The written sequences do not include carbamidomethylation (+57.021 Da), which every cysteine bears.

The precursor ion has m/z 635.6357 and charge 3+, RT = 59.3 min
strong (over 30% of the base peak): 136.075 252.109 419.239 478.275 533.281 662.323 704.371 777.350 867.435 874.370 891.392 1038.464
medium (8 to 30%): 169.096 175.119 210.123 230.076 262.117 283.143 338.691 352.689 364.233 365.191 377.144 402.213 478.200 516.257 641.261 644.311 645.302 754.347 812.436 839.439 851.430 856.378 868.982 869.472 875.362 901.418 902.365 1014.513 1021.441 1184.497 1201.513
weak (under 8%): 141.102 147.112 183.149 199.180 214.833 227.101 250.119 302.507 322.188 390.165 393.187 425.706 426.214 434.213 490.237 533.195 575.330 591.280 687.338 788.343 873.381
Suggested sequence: LIHNPEYFNDENPFR
Est. probability: 0.99
PTMs: none
Chemical formula: C87H121N23O26
Calculated mass: 1903.8853 Da
Precursor error: -0.0 ppm
Explained intensity: 83%
Bonds covered: 12 of 14
Taxon: Nasonia vitripennis
Order taken from the database: L1-H3
Marked peaks:
y1+	175.119
y2+	322.188
y3+	419.239
y3++	210.123
y4+	533.281
y5+	662.323
y6+	777.350
y7+	891.392
y8+	1038.464
y9+	1201.513
b3+	364.233
b4+	478.275
b5+	575.330
b6+	704.371
b6++	352.689
b7+	867.435
y3-NH3+	402.213
y4-NH3+	516.257
y5-H2O+	644.311
y5-NH3+	645.302
y7-H2O+	873.381
y7-NH3+	874.370
y8-NH3+	1021.441
y9-NH3+	1184.497
b6-NH3+	687.338
b7-NH3++	425.706
a2+	199.180
a7+	839.439
internal-PE	227.101
internal-ND	230.076
internal-HN	252.109
internal-FN	262.117
internal-IHN	365.191
internal-FND	377.144
internal-PEY	390.165
internal-HNPE	478.200
Y immonium	136.075

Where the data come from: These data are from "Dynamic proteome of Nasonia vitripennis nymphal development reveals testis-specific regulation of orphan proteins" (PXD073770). The analysed material came from Nasonia vitripennis. The digesting enzyme was trypsin. For these measurements the instrument was Q Exactive HF.